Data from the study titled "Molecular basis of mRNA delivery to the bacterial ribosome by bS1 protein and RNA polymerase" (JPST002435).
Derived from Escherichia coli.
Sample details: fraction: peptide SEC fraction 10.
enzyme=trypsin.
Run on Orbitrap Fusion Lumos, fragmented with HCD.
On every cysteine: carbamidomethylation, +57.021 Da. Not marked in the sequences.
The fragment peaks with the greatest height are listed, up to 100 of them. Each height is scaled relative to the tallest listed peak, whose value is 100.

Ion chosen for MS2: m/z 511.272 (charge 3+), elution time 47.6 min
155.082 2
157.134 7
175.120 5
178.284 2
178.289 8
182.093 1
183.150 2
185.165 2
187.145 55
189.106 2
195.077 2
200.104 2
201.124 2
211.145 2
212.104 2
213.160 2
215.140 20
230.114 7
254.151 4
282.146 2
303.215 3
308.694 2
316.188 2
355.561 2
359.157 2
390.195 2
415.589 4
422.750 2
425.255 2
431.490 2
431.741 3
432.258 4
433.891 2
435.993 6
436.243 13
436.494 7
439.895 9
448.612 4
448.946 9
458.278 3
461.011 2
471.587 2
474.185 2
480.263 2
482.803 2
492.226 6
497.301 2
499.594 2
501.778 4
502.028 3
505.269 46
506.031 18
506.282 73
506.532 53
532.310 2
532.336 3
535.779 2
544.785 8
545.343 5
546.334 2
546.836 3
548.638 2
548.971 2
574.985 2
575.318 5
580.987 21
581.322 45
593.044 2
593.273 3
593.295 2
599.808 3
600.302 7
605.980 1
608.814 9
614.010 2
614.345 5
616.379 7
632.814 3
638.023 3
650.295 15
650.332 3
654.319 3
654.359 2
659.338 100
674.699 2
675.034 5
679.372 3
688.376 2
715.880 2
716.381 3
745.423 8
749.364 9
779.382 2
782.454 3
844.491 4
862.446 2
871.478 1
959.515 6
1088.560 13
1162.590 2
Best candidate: TLTQEDVEALEKR (prob. 0.99)
PTMs: none
Molecular formula: C64H110N18O25
Theoretical neutral mass: 1530.7890 Da
Matched intensity: 45%
Bond coverage: 12 of 12
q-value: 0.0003
Source protein: Threonine--tRNA ligase (thrS, Q8XE27)
Residues: 111-123
Taxon: Escherichia coli
Stretches of unproven order: none
Annotation: y1 (175.120), a2 (187.145), int. TQ-H2O (212.104), b2 (215.140), int. TQ (230.114), y2 (303.215), y5(2+) (308.694), b3 (316.188), int. TQE (359.157), y7(2+) (422.750), y3 (432.258), y11(3+) (439.895), int. TQED (474.185), y8(2+) (480.263), p-H2O(3+) (505.269), y9-H2O(2+) (535.779), y9(2+) (544.785), y4 (545.343), y10-H2O(2+) (599.808), y10-NH3(2+) (600.302), y10(2+) (608.814), y5 (616.379), y11-H2O(2+) (650.332), y11(2+) (659.338), y12(2+) (715.880), y12(2+) 13C (716.381), y6 (745.423), y7 (844.491), y8 (959.515), y9 (1088.560)